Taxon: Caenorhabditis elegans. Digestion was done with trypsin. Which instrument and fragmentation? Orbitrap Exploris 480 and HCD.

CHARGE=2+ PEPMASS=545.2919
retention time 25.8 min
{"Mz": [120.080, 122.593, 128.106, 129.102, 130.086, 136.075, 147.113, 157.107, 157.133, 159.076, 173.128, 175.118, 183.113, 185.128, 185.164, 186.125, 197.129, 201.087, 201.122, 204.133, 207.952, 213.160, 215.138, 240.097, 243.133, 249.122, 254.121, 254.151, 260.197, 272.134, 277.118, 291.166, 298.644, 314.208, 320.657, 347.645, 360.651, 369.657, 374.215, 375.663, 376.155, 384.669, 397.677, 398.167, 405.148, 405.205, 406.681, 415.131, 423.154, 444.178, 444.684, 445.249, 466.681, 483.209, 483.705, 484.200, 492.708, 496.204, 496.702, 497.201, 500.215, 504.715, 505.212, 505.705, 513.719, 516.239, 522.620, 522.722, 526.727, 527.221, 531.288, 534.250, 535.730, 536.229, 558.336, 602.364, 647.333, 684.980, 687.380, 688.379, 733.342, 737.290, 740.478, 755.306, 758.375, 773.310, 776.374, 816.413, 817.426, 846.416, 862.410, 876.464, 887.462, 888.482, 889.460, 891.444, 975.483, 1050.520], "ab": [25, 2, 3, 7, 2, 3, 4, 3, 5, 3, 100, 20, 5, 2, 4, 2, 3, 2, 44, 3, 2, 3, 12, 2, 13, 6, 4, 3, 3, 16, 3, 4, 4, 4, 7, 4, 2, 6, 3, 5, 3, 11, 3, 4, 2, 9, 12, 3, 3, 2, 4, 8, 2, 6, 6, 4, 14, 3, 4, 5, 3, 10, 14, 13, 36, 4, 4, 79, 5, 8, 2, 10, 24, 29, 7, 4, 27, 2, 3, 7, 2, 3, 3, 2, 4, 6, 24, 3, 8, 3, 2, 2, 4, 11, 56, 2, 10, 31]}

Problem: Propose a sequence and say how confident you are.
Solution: TVLEIENSGK
Reliability: firm

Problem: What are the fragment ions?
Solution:
129.102  y1-H2O
130.086  y1-NH3
147.113  y1
173.128  a2
183.113  b2-H2O
186.125  y2-H2O
201.122  b2
204.133  y2
291.166  y3
314.208  b3
405.205  y4
516.239  y5-H2O
534.250  y5
647.333  y6
776.374  y7
889.460  y8

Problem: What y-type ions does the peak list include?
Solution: y1, y2, y3, y4, y5, y6, y7 and y8.

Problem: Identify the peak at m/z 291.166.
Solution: That's y3 at m/z 291.166, in other words the last 3 residues (SGK), charge 1+.

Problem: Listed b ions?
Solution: b2 and b3.

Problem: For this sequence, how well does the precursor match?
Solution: We calculate m/z 545.2930, so the error is -1.9 ppm.